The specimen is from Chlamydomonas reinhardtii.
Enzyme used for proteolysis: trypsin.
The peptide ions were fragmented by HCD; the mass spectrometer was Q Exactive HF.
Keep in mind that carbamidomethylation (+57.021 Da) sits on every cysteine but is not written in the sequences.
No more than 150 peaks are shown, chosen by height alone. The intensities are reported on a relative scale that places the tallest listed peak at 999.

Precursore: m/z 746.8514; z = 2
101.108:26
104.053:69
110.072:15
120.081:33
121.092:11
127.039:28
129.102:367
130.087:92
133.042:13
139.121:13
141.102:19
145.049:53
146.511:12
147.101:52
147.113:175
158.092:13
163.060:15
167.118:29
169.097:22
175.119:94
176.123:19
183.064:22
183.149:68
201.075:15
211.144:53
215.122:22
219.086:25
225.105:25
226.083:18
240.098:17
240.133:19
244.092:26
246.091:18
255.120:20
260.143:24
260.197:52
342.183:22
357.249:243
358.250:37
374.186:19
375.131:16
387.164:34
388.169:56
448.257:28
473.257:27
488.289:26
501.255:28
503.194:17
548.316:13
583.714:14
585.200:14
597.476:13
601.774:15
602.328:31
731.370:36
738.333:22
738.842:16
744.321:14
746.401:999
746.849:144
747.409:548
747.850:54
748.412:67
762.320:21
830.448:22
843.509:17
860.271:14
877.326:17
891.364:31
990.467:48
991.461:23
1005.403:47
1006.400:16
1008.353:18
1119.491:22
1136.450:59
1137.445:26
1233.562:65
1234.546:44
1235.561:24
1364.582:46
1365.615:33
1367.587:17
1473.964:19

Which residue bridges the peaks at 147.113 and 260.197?
Observed difference: 113.084. Matching residue: leucine or isoleucine (L/I). Residue mass: 113.084.

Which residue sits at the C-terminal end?
Lysine, K.

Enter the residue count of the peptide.
Residue count: 12.

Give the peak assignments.
y1 147.11
y2 260.20
y3 357.25
y4 488.29
y5 602.33
y6 731.37
y7 830.45
y8 990.47
y10 1233.56
y11 1364.58
b2 260.14
b3 374.19
b6 762.32
b7 891.36
b8 1005.40
b9 1136.45
y1-H2O 129.10
y1-NH3 130.09
b6-H2O 744.32
a1 101.11
precursor-NH3++ 738.33
precursor++ 746.85
int. PL-CO 183.15
int. PL 211.14
int. NE-H2O 226.08
int. NE 244.09
int. MN 246.09
int. MPL 342.18
int. MNE 375.13
int. NECV 503.19
immonium M 104.05
immonium C(cam) 133.04
y3 M+1 358.25
b8 M+1 1006.40
b9 M+1 1137.45

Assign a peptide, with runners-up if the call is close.
- KMNECVENMPLK	0.99

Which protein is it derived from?
Dynein, 70 kDa intermediate chain, flagellar outer arm (ODA6, P27766), residues 296 to 307; the same sequence is also encoded elsewhere (other genes: 1).

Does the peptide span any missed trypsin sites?
1 in total, after K1.

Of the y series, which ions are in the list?
y1, y2, y3, y4, y5, y6, y7, y8, y10 and y11.